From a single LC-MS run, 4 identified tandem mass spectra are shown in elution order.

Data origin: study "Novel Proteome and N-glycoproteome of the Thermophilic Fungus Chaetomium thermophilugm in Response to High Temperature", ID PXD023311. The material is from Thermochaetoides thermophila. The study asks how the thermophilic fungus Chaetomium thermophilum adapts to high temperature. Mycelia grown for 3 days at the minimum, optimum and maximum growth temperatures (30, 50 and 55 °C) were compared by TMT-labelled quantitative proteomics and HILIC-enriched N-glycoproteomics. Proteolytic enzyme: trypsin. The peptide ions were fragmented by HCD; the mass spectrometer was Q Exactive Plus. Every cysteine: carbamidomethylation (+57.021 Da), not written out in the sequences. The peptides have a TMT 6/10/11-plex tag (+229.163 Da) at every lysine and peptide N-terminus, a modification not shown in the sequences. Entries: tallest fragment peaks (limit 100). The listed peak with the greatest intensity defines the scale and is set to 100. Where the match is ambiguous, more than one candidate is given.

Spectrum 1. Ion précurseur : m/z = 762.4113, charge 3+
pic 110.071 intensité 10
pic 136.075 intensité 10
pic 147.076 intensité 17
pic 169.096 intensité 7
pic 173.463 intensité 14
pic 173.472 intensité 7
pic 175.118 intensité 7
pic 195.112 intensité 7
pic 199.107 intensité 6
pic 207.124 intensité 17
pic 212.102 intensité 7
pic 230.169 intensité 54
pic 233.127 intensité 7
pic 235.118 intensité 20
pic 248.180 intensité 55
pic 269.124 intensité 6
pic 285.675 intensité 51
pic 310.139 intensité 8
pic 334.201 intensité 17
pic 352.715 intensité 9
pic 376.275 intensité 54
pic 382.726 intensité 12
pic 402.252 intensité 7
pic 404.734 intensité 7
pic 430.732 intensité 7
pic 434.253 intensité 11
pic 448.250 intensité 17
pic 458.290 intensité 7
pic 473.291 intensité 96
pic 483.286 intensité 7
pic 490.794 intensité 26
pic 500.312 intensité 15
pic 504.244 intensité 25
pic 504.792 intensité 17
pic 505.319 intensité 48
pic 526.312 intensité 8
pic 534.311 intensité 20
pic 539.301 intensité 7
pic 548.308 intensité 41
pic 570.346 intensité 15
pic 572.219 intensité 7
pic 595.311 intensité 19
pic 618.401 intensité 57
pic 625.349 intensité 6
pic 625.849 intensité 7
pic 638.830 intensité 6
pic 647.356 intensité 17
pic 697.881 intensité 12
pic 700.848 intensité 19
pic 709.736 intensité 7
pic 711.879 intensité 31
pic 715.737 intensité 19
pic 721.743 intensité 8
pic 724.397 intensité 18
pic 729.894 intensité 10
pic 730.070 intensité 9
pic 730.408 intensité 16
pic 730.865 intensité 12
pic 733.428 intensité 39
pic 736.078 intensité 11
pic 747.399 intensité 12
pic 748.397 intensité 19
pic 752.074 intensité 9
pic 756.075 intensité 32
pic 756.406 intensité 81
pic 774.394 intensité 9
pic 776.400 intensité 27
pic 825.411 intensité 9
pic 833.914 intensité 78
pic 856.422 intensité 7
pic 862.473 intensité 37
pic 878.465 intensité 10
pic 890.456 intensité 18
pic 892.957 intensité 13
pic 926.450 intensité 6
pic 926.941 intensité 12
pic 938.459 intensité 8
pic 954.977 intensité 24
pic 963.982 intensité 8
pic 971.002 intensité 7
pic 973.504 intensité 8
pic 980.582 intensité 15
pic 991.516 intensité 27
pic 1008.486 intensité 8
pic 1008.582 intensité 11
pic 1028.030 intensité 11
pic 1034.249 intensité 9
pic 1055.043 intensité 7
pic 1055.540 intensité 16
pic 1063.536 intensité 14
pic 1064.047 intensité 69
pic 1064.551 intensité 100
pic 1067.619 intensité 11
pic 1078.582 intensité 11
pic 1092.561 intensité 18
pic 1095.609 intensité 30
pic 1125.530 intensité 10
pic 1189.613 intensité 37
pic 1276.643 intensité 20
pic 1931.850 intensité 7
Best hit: NRPPNSISPTEEDLEK with an M+1 precursor, secure, 99%
Ions assigned: 195.112 = int. PP; 199.107 = int. PT; 212.102 = int. PN; 230.169 = tag ion; 376.275 = y1+; 404.734 = b5++; 448.250 = b6++; 483.286 = b2-NH3+; 500.312 = b2+; 504.792 = b7++; 505.319 = y2+; 539.301 = b8-H2O++; 548.308 = b8++; 572.219 = int. PTEED; 595.311 = y8++; 618.401 = y3+; 638.830 = y9++; 647.356 = b10++; 711.879 = b11++; 733.428 = y4+; 756.075 = p-H2O+++; 756.406 = p-NH3+++; 776.400 = b12++; 833.914 = b13++; 862.473 = y5+; 878.465 = b6-NH3+; 890.456 = b14++; 892.957 = y14++; 954.977 = b15++; 971.002 = y15++; 973.504 = y6-H2O+; 980.582 = a7+; 991.516 = y6+; 1008.582 = b7+; 1067.619 = a8+; 1078.582 = b8-NH3+; 1092.561 = y7+; 1095.609 = b8+; 1189.613 = y8+; 1276.643 = y9+

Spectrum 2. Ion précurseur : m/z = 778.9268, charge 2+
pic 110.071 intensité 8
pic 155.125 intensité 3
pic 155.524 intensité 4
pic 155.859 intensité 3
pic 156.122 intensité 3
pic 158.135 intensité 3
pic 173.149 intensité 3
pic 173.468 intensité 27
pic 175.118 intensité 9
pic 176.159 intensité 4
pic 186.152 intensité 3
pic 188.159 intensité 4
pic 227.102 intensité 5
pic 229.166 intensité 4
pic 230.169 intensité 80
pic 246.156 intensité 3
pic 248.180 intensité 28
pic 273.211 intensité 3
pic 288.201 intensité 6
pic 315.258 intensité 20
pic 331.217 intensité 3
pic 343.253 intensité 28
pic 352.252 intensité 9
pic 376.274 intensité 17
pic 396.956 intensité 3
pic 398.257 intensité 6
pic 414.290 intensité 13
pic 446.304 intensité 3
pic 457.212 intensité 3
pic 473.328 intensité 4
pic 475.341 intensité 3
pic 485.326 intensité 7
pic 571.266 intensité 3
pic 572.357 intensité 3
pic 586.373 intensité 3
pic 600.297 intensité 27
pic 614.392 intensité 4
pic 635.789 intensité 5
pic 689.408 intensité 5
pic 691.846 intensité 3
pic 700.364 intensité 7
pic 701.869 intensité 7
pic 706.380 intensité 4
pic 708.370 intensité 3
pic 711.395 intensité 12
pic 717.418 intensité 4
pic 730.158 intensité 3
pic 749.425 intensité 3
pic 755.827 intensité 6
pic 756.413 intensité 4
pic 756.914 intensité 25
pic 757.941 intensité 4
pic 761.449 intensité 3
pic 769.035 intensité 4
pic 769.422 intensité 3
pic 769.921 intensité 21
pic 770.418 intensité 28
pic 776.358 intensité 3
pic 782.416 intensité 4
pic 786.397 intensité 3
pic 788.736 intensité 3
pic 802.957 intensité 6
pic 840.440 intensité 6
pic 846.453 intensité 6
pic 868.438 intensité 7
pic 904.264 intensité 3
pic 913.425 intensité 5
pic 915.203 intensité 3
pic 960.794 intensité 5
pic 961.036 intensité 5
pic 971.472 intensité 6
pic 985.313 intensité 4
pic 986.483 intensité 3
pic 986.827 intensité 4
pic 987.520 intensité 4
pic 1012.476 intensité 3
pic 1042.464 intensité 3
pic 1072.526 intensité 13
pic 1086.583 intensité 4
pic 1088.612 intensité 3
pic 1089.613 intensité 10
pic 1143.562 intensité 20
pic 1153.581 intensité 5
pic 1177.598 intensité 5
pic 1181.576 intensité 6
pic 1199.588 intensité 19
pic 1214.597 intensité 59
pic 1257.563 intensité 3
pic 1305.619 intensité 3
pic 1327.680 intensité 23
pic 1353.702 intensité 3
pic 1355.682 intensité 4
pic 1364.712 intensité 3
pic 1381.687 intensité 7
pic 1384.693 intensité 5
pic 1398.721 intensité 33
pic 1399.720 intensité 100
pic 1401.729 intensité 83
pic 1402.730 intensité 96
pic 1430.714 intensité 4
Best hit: IAATMENAQK with a sodium ion in place of a proton (+21.982 Da) (unlocalised), probable, 90%
Ions assigned: 230.169 = tag ion; 315.258 = a1+; 343.253 = b1+; 376.274 = y1+; 414.290 = b2+; 485.326 = b3+; 586.373 = b4+; 689.408 = y4+; 717.418 = b5+; 769.921 = p-H2O++; 770.418 = p-NH3++; 840.440 = y5+; 868.438 = b6+; 971.472 = y6+; 1072.526 = y7+; 1143.562 = y8+; 1153.581 = a9+; 1181.576 = b9+; 1214.597 = y9+

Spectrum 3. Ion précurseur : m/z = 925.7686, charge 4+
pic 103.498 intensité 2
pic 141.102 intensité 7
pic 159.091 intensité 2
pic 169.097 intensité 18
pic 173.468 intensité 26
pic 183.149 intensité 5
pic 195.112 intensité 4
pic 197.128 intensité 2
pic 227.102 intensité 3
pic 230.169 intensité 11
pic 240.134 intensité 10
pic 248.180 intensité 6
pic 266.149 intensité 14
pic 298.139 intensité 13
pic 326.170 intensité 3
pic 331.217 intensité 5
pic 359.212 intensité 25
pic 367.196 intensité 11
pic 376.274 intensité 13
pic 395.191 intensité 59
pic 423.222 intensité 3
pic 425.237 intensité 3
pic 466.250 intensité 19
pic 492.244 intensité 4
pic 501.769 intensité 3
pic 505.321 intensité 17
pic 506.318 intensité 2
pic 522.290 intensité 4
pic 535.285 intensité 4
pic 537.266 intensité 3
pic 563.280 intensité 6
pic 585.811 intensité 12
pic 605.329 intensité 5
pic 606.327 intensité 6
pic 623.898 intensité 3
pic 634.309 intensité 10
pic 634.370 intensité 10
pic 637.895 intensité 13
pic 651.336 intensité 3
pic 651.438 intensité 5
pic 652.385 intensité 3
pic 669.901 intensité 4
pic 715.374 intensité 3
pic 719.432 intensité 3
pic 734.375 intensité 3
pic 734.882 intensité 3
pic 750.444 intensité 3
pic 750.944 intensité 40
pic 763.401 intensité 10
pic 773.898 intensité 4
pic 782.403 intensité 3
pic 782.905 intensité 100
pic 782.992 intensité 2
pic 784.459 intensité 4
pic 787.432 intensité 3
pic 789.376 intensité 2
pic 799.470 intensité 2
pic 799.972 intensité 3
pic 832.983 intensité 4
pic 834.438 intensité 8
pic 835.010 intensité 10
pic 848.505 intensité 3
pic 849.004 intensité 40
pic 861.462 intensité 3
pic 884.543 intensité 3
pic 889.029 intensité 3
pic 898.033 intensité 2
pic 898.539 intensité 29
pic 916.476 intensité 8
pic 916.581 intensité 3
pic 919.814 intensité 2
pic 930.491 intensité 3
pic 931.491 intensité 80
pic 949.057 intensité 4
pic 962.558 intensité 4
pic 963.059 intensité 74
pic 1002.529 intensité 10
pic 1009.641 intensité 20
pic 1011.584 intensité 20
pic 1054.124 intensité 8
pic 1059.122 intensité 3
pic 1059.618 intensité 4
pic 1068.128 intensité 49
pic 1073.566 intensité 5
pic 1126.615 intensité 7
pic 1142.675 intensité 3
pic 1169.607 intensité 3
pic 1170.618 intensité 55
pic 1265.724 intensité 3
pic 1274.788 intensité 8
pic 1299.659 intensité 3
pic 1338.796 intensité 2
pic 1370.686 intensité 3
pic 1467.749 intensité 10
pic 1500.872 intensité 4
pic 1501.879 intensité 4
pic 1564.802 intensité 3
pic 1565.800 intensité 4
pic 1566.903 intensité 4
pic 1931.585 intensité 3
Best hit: EPPVKPPAPEPVVEPLPPAEPAAPAEEEK with an M+1 precursor, secure, 99%
Ions assigned: 141.102 = int. PA-CO; 169.097 = int. PA; 195.112 = int. PP; 197.128 = int. PV; 227.102 = int. PE; 230.169 = tag ion; 240.134 = int. PAA; 266.149 = int. PPA; 298.139 = int. APE; 326.170 = int. EPV; 331.217 = a1+; 359.212 = b1+; 376.274 = y1+; 395.191 = int. PAPE; 423.222 = int. PEPV; 425.237 = int. EPVV; 466.250 = y6++; 492.244 = int. PPAPE; 501.769 = y7++; 505.321 = y2+; 522.290 = int. PEPVV; 537.266 = int. PAEPAA; 563.280 = int. PPAEPA; 585.811 = y9++; 605.329 = int. PLPPAE; 606.327 = int. PLPPAE 13C; 637.895 = b8++; 651.336 = int. PEPVVE; 651.438 = int. PPVK; 652.385 = b4+; 734.375 = y12++; 734.882 = y12++ 13C; 750.944 = b10++; 763.401 = y4+; 773.898 = y13-H2O++; 782.905 = y13++; 799.470 = b11++; 799.972 = b11++ 13C; 834.438 = y5+; 849.004 = b12++; 898.539 = b13++; 931.491 = y6+; 963.059 = b14++; 1002.529 = y7+; 1009.641 = b5+; 1011.584 = b15++; 1059.122 = b16-H2O++; 1059.618 = b16-NH3++; 1068.128 = b16++; 1073.566 = y8+; 1170.618 = y9+; 1274.788 = b8+; 1299.659 = y10+; 1370.686 = y11+; 1467.749 = y12+; 1500.872 = b10+; 1501.879 = b10+ 13C; 1564.802 = y13+; 1565.800 = y13+ 13C

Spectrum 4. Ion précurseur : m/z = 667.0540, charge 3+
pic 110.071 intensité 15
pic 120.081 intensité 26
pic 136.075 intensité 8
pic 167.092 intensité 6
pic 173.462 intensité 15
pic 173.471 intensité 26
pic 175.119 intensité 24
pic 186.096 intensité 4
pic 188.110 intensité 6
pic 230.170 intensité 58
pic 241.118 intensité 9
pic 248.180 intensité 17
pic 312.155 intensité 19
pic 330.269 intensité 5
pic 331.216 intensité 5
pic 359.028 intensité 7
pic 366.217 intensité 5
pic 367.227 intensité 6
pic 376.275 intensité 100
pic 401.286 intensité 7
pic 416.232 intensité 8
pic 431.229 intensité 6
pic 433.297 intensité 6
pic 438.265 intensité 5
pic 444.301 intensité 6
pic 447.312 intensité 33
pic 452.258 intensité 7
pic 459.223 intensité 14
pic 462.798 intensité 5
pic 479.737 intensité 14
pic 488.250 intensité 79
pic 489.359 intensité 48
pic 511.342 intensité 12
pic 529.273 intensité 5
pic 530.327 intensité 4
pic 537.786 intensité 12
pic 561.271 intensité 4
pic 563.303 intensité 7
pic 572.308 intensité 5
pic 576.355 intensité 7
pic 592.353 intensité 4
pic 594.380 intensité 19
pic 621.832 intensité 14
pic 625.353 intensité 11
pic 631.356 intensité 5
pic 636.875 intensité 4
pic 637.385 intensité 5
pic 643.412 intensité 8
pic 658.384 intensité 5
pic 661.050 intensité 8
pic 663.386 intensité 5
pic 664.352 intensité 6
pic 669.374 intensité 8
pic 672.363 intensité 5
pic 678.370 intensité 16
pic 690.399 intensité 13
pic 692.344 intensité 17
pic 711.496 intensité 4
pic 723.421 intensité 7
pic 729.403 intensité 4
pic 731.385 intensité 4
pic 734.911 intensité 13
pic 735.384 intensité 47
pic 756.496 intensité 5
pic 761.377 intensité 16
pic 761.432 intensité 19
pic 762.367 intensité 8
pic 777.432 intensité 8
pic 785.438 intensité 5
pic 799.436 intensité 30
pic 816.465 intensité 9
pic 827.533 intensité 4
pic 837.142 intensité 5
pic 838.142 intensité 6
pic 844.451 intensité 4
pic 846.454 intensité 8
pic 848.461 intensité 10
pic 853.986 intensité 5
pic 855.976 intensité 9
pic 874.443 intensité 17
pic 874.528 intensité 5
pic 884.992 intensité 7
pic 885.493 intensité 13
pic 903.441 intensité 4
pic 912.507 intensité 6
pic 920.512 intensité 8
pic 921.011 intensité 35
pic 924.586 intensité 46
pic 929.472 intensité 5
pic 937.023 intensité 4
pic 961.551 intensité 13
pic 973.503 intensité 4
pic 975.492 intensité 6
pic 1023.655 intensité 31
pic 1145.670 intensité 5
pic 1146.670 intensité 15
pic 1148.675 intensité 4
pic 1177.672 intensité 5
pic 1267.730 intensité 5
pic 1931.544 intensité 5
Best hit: HAHREDVPAILELIR with an M+1 precursor, secure, 99%
Ions assigned: 110.071 = immonium H; 175.119 = y1+; 230.170 = tag ion; 312.155 = int. DVP; 366.217 = b4++; 367.227 = b1+; 401.286 = y3+; 438.265 = b2+; 462.798 = y8++; 479.737 = b6-NH3++; 488.250 = b6++; 529.273 = b7-NH3++; 530.327 = y4+; 537.786 = b7++; 621.832 = b9++; 643.412 = y5+; 661.050 = p-NH3+++; 669.374 = b10-H2O++; 678.370 = b10++; 734.911 = b11++; 756.496 = y6+; 799.436 = b12++; 816.465 = y14++; 827.533 = y7+; 855.976 = b13++; 924.586 = y8+; 975.492 = b6+; 1023.655 = y9+; 1267.730 = y11+